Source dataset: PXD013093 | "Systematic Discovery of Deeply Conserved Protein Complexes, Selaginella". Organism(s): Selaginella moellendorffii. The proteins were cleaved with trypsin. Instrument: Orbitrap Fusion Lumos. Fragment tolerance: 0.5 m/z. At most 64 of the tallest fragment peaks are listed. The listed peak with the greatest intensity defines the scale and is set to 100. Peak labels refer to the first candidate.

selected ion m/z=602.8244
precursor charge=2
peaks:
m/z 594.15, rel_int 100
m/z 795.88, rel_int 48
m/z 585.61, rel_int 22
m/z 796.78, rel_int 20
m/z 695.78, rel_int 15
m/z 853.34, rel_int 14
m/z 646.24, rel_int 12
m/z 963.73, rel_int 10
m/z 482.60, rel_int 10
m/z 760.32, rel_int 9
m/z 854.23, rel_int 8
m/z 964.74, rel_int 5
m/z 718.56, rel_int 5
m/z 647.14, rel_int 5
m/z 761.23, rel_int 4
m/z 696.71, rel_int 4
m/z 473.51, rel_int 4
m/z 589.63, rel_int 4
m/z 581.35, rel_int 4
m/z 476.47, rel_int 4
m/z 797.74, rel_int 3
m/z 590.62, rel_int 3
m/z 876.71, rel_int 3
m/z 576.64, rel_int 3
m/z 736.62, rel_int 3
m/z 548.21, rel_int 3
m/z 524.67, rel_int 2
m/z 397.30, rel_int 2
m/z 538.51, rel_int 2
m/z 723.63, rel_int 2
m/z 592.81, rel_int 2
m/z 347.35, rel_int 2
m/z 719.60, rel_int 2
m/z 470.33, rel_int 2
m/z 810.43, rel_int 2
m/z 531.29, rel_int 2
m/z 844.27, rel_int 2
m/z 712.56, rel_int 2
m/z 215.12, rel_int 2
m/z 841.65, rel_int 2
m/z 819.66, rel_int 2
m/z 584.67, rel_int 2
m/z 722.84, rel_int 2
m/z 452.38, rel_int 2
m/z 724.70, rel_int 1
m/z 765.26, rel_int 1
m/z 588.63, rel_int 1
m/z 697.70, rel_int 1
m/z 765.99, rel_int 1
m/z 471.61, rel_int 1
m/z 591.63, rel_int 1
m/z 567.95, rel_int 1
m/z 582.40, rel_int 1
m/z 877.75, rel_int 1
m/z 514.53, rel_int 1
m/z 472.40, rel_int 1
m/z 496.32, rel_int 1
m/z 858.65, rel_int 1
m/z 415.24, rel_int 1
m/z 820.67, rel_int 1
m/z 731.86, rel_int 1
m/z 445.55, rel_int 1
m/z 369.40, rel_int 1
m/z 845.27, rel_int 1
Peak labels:
- y3, 347.35
- y4, 476.47
- y5, 589.63
- y6, 718.56
- y8, 876.71
- y9, 963.73
- y9^2, 482.60
- precursor-H2O^2, 594.15
- y6 iso1, 719.60
- y8 iso1, 877.75
- y9 iso1, 964.74
Rank 1: QISGTELESLK [very strong, 99%]
Chemical formula: C51H89N13O20 | Calculated monoisotopic mass: 1203.6347 Da | Explained intensity: 38% | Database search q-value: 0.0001 | Measured neutral mass: 1203.634 Da